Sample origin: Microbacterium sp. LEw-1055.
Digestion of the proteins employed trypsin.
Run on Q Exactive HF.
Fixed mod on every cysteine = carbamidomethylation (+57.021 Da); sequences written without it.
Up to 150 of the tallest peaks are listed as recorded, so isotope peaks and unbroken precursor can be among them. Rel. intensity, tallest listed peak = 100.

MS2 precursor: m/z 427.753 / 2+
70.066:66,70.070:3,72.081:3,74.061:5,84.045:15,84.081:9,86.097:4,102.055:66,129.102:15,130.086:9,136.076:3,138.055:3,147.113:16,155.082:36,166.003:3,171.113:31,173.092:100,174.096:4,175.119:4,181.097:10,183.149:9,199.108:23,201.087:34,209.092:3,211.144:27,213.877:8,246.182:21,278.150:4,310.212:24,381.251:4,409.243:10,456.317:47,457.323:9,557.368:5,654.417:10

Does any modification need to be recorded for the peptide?
None to report.

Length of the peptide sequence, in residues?
Length: 8 residues.

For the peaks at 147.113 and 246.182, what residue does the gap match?
gap=99.069; residue=valine (V); residue mass=99.068

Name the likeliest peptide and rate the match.
1. AEPTPLVK 99%

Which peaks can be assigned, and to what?
* 173.09 = a2
* 70.07 = imm(P)
* 102.06 = imm(E)
* 456.32 = y4
* 201.09 = b2
* 171.11 = internal-PT-CO
* 211.14 = internal-PL
* 310.21 = internal-PLV
* 199.11 = internal-PT
* 246.18 = y2
* 147.11 = y1
* 84.05 = imm(E-H2O)
* 129.10 = y1-H2O
* 181.10 = internal-PT-H2O
* 409.24 = internal-PTPL
* 654.42 = y6
* 183.15 = internal-PL-CO
* 130.09 = y1-NH3
* 84.08 = imm(K-NH3)
* 457.32 = y4 isotope
* 74.06 = imm(T)
* 557.37 = y5
* 86.10 = imm(L/I)
* 174.10 = a2 isotope
* 72.08 = imm(V)

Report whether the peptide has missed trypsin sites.
No missed cleavages.

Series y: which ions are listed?
y1, y2, y4, y5 and y6.

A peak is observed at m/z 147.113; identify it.
m/z: 147.113 | Ion: y1 | Description: the last residue (K), charge 1+

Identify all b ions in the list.
b2.